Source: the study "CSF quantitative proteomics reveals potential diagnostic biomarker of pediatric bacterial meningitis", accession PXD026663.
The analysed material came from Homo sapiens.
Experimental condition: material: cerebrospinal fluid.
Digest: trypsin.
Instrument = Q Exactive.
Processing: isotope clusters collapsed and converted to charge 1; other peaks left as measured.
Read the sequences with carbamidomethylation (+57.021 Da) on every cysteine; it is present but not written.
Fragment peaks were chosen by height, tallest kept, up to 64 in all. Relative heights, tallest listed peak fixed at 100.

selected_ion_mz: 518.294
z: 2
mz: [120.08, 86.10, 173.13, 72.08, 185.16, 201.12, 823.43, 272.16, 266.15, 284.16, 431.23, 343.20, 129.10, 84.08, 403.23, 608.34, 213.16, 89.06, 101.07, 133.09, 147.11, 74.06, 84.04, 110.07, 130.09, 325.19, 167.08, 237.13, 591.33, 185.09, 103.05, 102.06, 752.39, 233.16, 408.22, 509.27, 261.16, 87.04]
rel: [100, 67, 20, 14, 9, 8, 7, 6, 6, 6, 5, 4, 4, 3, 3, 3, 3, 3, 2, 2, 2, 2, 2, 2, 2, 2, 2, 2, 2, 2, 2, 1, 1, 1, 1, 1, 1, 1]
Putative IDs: no confident match